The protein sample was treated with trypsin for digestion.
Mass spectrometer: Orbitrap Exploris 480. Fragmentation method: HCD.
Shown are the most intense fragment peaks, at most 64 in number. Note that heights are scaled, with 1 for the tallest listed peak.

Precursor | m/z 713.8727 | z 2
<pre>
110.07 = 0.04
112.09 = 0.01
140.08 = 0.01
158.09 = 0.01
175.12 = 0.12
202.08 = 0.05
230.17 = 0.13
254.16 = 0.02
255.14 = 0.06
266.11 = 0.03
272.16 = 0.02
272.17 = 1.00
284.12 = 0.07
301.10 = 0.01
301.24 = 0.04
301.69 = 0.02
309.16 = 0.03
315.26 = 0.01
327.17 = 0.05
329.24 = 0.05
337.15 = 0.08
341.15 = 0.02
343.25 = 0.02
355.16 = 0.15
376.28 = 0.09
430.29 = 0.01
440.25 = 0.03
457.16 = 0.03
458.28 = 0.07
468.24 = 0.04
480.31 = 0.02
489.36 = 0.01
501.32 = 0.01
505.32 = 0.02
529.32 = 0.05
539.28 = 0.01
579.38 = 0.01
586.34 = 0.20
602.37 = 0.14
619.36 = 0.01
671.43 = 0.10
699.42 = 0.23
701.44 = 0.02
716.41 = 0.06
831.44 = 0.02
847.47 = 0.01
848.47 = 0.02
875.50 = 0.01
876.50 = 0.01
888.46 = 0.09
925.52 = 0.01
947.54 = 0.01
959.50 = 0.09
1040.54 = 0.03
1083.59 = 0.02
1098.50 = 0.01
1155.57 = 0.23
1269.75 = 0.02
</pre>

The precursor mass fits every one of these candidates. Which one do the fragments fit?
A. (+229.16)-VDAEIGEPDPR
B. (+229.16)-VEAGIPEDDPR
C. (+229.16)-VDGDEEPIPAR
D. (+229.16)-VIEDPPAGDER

B, (+229.16)-VEAGIPEDDPR. Matched b and y fragment ions: 6 for A, 11 for B, 3 for C and 3 for D.

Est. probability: 0.99
Explained peaks: y2 272.17; b5 699.42; b9 1155.57; b4 586.34; whole tag 230.17; y1 175.12; a5 671.43; b2 458.28; y2-17 255.14; b1 329.24; b3 529.32; a1 301.24; b8 1040.54; internal PEDD 457.16; y2-18 254.16; a2 430.29; b7 925.52; y1-17 158.09; y10 1098.50; R-17 immonium 112.09; a3 501.32